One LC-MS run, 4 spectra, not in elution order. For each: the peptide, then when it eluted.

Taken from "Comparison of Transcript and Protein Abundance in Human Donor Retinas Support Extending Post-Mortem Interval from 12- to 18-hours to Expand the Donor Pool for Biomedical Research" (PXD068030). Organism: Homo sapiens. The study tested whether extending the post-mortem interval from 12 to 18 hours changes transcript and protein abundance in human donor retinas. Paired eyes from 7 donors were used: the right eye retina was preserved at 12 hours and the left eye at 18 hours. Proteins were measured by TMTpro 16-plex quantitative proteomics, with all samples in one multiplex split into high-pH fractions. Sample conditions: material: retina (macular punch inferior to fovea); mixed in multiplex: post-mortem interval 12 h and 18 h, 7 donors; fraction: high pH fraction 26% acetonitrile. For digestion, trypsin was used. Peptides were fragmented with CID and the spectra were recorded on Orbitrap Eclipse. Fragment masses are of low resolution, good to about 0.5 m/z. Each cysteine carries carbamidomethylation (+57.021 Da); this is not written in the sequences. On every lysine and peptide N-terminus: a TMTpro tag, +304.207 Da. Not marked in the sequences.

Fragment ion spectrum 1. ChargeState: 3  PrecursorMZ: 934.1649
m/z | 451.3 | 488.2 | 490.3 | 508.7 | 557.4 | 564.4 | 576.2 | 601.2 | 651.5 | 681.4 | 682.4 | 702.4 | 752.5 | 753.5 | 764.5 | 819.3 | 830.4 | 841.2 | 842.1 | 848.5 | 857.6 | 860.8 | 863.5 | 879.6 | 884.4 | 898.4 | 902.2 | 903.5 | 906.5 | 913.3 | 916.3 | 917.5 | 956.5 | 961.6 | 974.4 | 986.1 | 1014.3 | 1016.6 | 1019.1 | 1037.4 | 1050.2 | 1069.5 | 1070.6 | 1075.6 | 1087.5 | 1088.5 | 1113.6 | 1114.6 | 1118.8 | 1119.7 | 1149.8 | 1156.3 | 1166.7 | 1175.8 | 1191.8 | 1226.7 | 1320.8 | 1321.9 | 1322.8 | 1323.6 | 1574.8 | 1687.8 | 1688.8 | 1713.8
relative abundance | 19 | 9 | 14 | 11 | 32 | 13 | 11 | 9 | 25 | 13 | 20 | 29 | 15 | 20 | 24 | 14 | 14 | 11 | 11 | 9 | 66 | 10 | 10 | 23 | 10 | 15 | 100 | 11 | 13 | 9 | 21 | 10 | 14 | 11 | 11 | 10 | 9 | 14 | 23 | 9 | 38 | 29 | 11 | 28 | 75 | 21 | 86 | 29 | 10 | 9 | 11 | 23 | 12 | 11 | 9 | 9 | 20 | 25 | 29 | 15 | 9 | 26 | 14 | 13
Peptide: NAPDGAGSLPCTELPHDLSLK, probability 99%
Assigned peaks: 451.3 is y1, 490.3 is b2, 557.4 is y7++, 564.4 is y2, 651.5 is y3, 702.4 is b4, 764.5 is y4, 830.4 is b6, 857.6 is y12++, 879.6 is y5, 956.5 is b8-H2O, 961.6 is b16++, 974.4 is b8, 986.1 is y15++, 1016.6 is y6, 1019.1 is b17++, 1050.2 is y17++, 1069.5 is b9-H2O, 1075.6 is b18++, 1087.5 is b9, 1088.5 is b9 iso1, 1113.6 is y7, 1114.6 is y7 iso1, 1156.3 is y19++, 1166.7 is b20-H2O++ or b10-H2O, 1175.8 is b20++, 1191.8 is y20++, 1226.7 is y8, 1574.8 is b13, 1687.8 is b14, 1688.8 is b14 iso1, 1713.8 is y12
Elution time: 67.4 minutes

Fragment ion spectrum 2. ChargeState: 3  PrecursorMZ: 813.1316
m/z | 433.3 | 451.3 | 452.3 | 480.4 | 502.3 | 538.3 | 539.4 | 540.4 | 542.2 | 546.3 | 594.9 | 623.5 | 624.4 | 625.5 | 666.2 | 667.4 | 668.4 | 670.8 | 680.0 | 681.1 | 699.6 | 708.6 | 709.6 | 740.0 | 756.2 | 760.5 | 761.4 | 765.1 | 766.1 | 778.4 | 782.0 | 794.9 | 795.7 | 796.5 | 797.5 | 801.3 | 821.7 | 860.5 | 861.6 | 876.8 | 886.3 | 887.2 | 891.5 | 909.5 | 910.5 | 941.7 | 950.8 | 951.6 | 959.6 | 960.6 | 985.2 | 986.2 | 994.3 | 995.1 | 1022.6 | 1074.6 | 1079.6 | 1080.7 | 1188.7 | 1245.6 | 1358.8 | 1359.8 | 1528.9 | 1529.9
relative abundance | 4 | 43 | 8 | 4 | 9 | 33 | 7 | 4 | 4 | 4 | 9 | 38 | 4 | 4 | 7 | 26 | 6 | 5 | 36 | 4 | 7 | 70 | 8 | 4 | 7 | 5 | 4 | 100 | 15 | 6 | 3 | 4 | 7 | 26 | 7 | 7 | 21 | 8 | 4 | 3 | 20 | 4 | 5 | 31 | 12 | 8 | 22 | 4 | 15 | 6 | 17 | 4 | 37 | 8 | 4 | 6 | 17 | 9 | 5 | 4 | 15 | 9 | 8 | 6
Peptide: QLSQVVDGGGIGIIEESK, probability 99%
Assigned peaks: 451.3 is y1, 452.3 is y1 iso1, 538.3 is y2, 539.4 is y2 iso1, 546.3 is b2, 594.9 is b9++, 623.5 is b10++, 667.4 is y3, 668.4 is y3 iso1, 680.0 is b11++, 708.6 is b12++, 740.0 is y12++, 765.1 is b13++, 778.4 is y4-H2O, 796.5 is y4, 797.5 is y4 iso1, 821.7 is b14++, 860.5 is b5, 861.6 is b5 iso1, 886.3 is b15++, 891.5 is y5-H2O, 909.5 is y5, 910.5 is y5 iso1, 941.7 is b16-H2O++ or b6-H2O, 950.8 is b16++, 959.6 is b6, 960.6 is b6 iso1, 985.2 is b17-H2O++, 994.3 is b17++, 1022.6 is y6, 1074.6 is b7, 1079.6 is y7, 1080.7 is y7 iso1, 1188.7 is b9, 1245.6 is b10, 1358.8 is b11, 1359.8 is b11 iso1, 1528.9 is b13, 1529.9 is b13 iso1
Elution time: 78.4 minutes

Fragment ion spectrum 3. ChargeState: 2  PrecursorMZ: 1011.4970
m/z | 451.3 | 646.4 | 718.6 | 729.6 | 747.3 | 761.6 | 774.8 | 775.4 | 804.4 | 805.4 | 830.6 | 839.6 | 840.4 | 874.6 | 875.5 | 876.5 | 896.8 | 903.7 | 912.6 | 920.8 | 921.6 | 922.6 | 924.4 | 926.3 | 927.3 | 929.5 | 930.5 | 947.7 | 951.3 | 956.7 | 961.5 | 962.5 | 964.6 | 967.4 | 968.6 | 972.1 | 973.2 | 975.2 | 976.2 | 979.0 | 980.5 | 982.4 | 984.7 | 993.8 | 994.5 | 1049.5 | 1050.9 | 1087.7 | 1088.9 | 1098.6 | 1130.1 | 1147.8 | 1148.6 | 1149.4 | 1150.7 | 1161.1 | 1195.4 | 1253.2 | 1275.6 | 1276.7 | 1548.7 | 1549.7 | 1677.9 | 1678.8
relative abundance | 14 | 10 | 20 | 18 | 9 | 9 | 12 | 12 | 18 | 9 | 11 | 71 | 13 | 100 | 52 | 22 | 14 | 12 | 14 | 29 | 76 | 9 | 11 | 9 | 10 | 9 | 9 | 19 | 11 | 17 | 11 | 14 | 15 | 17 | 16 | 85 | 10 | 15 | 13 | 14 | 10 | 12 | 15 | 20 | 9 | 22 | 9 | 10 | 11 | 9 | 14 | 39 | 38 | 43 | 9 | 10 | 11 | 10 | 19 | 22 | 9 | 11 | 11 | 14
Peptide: LDIDISWQCLEYY, probability 99%
Assigned peaks: 646.4 is b3, 747.3 is y5, 761.6 is b4, 874.6 is b5, 961.5 is b6, 1147.8 is b7, 1148.6 is y8, 1677.9 is b11, 1678.8 is b11 iso1
Elution time: 111.9 minutes

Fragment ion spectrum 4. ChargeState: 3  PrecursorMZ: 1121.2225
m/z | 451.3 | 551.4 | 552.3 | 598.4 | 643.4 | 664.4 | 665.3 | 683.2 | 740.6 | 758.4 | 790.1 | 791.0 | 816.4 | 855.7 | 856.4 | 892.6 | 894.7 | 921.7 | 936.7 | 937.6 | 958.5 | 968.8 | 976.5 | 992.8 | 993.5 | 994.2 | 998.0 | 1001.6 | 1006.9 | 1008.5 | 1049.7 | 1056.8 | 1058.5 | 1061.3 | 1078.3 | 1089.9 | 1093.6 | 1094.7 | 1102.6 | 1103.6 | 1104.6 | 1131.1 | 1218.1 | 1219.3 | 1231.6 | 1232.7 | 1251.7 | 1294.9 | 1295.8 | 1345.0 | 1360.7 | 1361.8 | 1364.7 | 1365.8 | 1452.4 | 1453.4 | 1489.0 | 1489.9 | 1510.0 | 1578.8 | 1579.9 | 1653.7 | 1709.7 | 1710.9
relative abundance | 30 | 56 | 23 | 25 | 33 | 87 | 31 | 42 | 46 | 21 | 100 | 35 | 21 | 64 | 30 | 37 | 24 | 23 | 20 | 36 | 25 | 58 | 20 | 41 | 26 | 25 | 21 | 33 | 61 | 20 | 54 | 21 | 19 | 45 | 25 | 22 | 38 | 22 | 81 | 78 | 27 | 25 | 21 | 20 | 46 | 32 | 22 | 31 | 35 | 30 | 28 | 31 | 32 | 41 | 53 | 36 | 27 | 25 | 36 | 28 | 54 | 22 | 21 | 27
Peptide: MDIPNTFQIDVMYEEEPLKDYY, probability 99%
Assigned peaks: 551.4 is b2, 552.3 is b2 iso1, 664.4 is b3, 665.3 is b3 iso1, 790.1 is b11++, 855.7 is b12++, 892.6 is y11++ or y4, 958.5 is b6-H2O, 976.5 is b6, 1001.6 is b14++, 1102.6 is y6, 1231.6 is y7, 1232.7 is y7 iso1, 1251.7 is b8, 1360.7 is y8, 1364.7 is b9, 1578.8 is b11, 1709.7 is b12, 1710.9 is b12 iso1
Elution time: 103.6 minutes